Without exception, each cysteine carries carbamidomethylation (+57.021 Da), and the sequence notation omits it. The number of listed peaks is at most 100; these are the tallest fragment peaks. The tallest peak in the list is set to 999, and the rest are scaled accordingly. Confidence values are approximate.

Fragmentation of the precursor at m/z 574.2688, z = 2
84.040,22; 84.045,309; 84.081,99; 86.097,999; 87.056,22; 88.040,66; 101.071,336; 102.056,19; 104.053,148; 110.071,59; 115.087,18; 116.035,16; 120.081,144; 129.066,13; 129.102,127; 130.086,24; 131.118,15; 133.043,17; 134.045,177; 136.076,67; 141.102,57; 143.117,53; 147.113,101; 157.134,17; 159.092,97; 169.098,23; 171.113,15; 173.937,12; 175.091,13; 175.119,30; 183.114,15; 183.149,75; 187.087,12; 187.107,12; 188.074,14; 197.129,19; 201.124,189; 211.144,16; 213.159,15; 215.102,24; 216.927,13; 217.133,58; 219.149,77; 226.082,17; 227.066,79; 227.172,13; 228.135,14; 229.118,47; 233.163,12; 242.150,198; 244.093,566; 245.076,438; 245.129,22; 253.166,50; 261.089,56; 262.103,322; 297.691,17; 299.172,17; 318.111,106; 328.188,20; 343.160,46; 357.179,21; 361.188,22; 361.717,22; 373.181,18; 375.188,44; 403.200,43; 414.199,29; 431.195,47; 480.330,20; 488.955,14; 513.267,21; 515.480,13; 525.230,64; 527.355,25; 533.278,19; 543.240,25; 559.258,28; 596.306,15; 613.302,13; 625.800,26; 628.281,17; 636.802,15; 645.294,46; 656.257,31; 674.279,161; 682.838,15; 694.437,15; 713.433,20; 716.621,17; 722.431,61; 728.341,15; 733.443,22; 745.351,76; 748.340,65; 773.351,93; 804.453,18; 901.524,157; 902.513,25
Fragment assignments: 134.05 y1, 262.10 y2, 375.19 y3, 261.09 b2, 318.11 b3, 431.20 b4, 559.26 b5, 674.28 b6, 773.35 b7, 116.04 y1-H2O, 244.09 y2-H2O, 245.08 y2-NH3, 357.18 y3-H2O, 403.20 a4, 745.35 a7, 143.12 internal GL-CO, 171.11 internal GL, 187.11 internal DV-CO, 213.16 internal VI, 215.10 internal DV, 242.15 internal LQ, 299.17 internal GLQ, 328.19 internal DVI, 343.16 internal QDV, 414.20 internal GLQD, 84.05 immonium E-H2O, 86.10 immonium L/I, 88.04 immonium D, 101.07 immonium Q, 102.06 immonium E, 104.05 immonium M
Top hit: MEGLQDVIQD (99%)
Share of listed intensity explained: 63%
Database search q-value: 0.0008
Taxon: Nematostella vectensis
Termini: one end was not made by the enzyme
Stretches of unproven order: M1-E2

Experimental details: Taxon: Nematostella vectensis. The digestion used trypsin. The experiment used Q Exactive as its mass spectrometer. Note that fragments of known charge are reported as if singly charged.